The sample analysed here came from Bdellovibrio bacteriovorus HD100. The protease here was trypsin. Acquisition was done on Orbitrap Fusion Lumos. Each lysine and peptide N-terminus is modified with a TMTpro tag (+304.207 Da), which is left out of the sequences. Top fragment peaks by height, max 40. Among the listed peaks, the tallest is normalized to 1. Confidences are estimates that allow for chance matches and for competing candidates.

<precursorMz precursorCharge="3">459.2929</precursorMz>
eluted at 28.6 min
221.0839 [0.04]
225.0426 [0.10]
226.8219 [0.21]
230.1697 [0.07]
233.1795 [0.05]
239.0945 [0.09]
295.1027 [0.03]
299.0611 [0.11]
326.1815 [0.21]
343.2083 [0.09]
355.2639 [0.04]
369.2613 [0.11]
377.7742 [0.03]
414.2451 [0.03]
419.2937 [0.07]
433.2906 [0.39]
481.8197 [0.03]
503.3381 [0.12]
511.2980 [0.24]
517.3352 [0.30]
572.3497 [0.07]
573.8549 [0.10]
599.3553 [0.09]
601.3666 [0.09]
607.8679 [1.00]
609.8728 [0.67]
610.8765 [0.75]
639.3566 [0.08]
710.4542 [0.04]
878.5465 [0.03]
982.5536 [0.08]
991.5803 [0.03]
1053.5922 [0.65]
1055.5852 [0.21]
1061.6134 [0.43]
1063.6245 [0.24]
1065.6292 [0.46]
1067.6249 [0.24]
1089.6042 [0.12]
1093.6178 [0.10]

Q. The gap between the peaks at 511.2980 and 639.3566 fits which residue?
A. The difference is 128.0586, which corresponds to glutamine (Q), residue mass 128.0586.

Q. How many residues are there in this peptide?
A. Residues: 7.

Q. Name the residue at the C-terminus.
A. Arginine, symbol R.

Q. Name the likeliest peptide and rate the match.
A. {"KQPAPAR": "99%"}

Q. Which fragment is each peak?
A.
433.29,b2++
517.34,b4++
511.30,y5
326.18,y3-NH3
369.26,b1++
343.21,y3
639.36,y6
481.82,b3++
414.25,y4